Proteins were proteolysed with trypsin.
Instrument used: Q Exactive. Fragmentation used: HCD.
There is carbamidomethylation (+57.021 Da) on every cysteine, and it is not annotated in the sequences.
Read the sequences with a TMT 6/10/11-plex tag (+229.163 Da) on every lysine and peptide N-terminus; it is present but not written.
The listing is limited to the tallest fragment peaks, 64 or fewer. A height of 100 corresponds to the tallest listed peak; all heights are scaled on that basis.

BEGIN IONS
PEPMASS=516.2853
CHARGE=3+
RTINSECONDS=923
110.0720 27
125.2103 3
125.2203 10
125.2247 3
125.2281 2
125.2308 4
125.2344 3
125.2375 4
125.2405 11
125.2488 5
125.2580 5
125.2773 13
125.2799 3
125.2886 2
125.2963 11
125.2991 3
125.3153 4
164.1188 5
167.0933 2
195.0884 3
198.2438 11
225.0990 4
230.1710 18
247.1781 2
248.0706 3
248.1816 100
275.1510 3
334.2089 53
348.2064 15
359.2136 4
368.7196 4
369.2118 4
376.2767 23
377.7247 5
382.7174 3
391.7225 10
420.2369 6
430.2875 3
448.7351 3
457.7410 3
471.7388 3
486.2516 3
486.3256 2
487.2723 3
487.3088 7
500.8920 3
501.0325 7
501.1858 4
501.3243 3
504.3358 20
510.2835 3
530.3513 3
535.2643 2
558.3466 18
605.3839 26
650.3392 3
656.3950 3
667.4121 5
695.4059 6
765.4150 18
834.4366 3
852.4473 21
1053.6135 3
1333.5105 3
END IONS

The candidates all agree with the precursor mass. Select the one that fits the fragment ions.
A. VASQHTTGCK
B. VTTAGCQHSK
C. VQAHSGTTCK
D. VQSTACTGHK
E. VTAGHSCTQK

Answer: E (VTAGHSCTQK).

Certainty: confident
Peak annotations:
376.2767 → y1
504.3358 → y2
605.3839 → y3
765.4150 → y4
852.4473 → y5
430.2875 → b2
501.3243 → b3
558.3466 → b4
695.4059 → b5
348.2064 → b5++
391.7225 → b6++
471.7388 → b7++
486.3256 → y2-H2O
487.3088 → y2-NH3
834.4366 → y5-H2O
486.2516 → y6-H2O++
382.7174 → b6-H2O++
530.3513 → a4
667.4121 → a5
510.2835 → p-H2O+++
110.0720 → H immonium
230.1710 → whole tag